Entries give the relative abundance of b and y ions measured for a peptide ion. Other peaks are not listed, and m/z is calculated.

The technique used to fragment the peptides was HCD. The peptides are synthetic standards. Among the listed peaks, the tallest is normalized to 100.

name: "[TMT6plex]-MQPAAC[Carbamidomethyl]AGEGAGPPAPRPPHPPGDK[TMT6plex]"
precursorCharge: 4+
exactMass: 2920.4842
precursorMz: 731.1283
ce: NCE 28
masses: [323.192, 361.211, 371.718, 376.276, 489.269, 498.951, 531.302, 537.301, 548.324, 550.309, 573.988, 592.995, 636.009, 645.377, 655.016, 657.359, 663.878, 678.695, 699.396, 727.361, 728.396, 742.430, 747.923, 755.718, 759.712, 796.449, 811.748, 824.960, 854.434, 860.478, 888.427, 888.989, 953.510, 959.464, 982.021, 1016.485, 1017.540, 1090.538, 1097.555, 1145.528, 1202.550, 1273.587, 1330.608]
heights: [5, 2, 78, 9, 20, 3, 92, 1, 2, 40, 11, 20, 5, 11, 10, 13, 13, 4, 6, 19, 34, 14, 48, 2, 5, 98, 4, 100, 1, 18, 22, 43, 5, 21, 15, 8, 6, 30, 2, 9, 5, 12, 22]
assignment: ["y4++", "b1", "y5++", "y1", "b2", "y12+++", "y13+++", "y8++", "y3", "y14+++", "y15+++", "y16+++", "y17+++", "y4", "y18+++", "b4", "y10++", "y19+++", "y11++", "b20+++", "b5", "y5", "y12++", "y21+++", "b21+++", "y13++", "y23+++", "y14++", "y24+++", "y15++", "b6", "y16++", "y17++", "b7", "y18++", "b8", "y19++", "b20++", "y20++", "b9", "b10", "b11", "b12"]

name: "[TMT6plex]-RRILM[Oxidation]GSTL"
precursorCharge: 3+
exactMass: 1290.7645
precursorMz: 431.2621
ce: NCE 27
masses: [132.102, 233.150, 271.690, 384.774, 458.292, 486.802, 530.318, 580.842]
heights: [100, 32, 3, 2, 3, 8, 37, 75]
assignment: ["y1", "y2", "b2++", "b4++", "b5++", "b6++", "b7++", "b8++"]

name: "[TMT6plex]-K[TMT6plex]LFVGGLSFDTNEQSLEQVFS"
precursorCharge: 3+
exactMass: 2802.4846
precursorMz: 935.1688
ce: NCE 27
masses: [253.118, 473.828, 480.245, 587.392, 630.908, 704.442, 761.955, 812.479, 869.501, 934.022, 998.051, 1041.567, 1098.109, 1162.631, 1226.660, 1276.194]
heights: [24, 12, 6, 12, 12, 18, 47, 29, 47, 100, 94, 59, 29, 76, 53, 24]
assignment: ["y2", "b4++", "y4", "b7++", "b8++", "b9++", "b10++", "b11++", "b12++", "b13++", "b14++", "b15++", "b16++", "b17++", "b18++", "b19++"]

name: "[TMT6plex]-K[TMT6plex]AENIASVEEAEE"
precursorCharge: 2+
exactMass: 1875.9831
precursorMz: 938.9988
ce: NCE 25
masses: [148.060, 277.103, 348.140, 477.183, 543.340, 586.856, 606.225, 636.390, 658.465, 700.911, 765.432, 787.508, 800.951, 865.472, 901.551, 1014.635, 1085.672, 1172.704, 1271.772, 1400.815]
heights: [3, 4, 6, 5, 16, 26, 6, 32, 3, 52, 98, 6, 90, 100, 4, 8, 13, 3, 7, 3]
assignment: ["y1", "y2", "y3", "y4", "b6++", "b7++", "y5", "b8++", "b2", "b9++", "b10++", "b3", "b11++", "b12++", "b4", "b5", "b6", "b7", "b8", "b9"]

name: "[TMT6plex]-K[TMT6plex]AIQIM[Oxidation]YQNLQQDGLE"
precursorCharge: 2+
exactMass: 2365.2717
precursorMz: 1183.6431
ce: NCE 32
masses: [148.060, 261.145, 561.251, 587.428, 658.465, 689.310, 725.928, 771.549, 782.950, 839.492, 899.608, 903.521, 967.550, 1012.692, 1025.064, 1053.575, 1110.117, 1159.727, 1322.791, 1450.849, 1564.892]
heights: [6, 7, 26, 73, 50, 23, 48, 78, 95, 78, 100, 49, 14, 88, 25, 19, 10, 35, 18, 15, 10]
assignment: ["y1", "y2", "y5", "b1", "b2", "y6", "b8++", "b3", "b9++", "b10++", "b4", "b11++", "b12++", "b5", "b13++", "b14++", "b15++", "b6", "b7", "b8", "b9"]

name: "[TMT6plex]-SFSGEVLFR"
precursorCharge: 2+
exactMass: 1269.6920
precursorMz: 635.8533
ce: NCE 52
masses: [175.119, 317.202, 322.187, 435.271, 464.271, 534.340, 551.303, 608.324, 720.404, 737.367, 807.436, 836.435, 954.504]
heights: [100, 43, 15, 8, 19, 9, 20, 37, 2, 56, 2, 4, 1]
assignment: ["y1", "b1", "y2", "y3", "b2", "y4", "b3", "b4", "y6", "b5", "y7", "b6", "y8"]